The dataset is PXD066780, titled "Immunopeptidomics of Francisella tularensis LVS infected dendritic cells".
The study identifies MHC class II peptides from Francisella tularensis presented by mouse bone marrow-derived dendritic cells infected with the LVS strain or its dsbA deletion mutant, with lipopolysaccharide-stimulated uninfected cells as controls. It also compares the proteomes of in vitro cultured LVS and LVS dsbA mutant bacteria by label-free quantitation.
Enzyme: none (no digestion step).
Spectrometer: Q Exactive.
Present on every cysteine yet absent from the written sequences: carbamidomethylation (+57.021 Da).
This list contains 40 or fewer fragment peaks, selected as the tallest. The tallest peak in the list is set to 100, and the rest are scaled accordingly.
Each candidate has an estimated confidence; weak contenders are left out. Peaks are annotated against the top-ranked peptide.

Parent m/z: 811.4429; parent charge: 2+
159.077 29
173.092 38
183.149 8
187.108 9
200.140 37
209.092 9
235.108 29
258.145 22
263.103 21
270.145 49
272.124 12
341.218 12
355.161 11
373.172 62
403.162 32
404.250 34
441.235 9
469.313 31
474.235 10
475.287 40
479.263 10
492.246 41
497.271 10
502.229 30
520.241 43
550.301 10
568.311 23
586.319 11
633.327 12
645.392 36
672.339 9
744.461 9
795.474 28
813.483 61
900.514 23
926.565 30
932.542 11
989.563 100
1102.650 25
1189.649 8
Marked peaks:
989.563 → y11
373.172 → b4
520.241 → b5
492.246 → a5
475.287 → y5
200.140 → internal-AK
645.392 → y7
404.250 → y4
502.229 → b5-H2O
159.077 → b2
235.108 → internal-DF-CO
1102.650 → y12
258.145 → b3
263.103 → internal-DF
341.218 → internal-VGLA
633.327 → b6
272.124 → internal-GVD
355.161 → b4-H2O
932.542 → y10
187.108 → internal-VS
672.339 → b7-H2O
744.461 → y8
Top candidate: TGVDFIGSTVGLAKVSA
Confidence: very high, 99%
Alternative assignments: none
Elemental formula: C72H120N18O24
Theoretical neutral mass: 1620.8723 Da
Backbone bonds with an ion: 10 of 16
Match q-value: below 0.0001
Neutral mass: 1620.871 Da